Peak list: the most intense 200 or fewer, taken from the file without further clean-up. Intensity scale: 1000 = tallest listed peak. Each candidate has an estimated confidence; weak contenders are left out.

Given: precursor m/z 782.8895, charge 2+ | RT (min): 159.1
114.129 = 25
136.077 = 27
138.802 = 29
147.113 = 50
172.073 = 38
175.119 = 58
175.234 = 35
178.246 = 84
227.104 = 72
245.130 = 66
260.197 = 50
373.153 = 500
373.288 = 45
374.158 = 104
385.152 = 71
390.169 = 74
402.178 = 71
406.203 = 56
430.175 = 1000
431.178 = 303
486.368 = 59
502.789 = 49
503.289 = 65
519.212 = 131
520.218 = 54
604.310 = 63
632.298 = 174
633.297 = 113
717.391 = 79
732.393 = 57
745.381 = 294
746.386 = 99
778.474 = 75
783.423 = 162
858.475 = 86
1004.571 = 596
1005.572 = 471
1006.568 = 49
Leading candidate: [Gln->pyro-Glu]-QFNGMPEYELLIK
Posterior probability: 0.99
Other contenders: none found
Chemical formula: C73H109N15O21S
Calculated mass: 1563.7643 Da
Precursor mass error: +0.1 ppm
Bonds covered: 7 of 12
Organism: Caenorhabditis elegans
Neutral mass: 1563.764 Da
Stretches of unproven order: Q1-N3, P6-E7, Y8-E9
Ion assignments: 136.077 Imm-Y, 147.113 y1, 172.073 int. NG, 227.104 int. PE, 260.197 y2, 373.153 b3, 374.158 b3+i, 390.169 int. PEY, 402.178 a4, 430.175 b4, 431.178 b4+i, 486.368 y4, 502.789 y8^2, 519.212 int. PEYE, 520.218 int. PEYE+i, 632.298 int. PEYEL, 633.297 int. PEYEL+i, 745.381 int. PEYELL, 746.386 int. PEYELL+i, 778.474 y6, 1004.571 y8, 1005.572 y8+i, 1006.568 y8+2i

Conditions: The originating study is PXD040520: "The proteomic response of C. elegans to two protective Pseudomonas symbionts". This one is from Caenorhabditis elegans. The study asks how two protective Pseudomonas isolates from the natural C. elegans microbiota change the host proteome. Wild-type worms were raised on peptone-free medium plates with lawns of P. lurida MYb11, P. fluorescens MYb115 or the control E. coli OP50, and were harvested as young adults, with four biological replicates per diet. Conditions of this sample: material: whole body; genotype: wild type; treatment: Pseudomonas lurida MYb11; time: 12 h post L4 (young adult); medium: peptone-free medium plates. Enzyme used for proteolysis: trypsin. Acquisition: HCD on Orbitrap Fusion Lumos.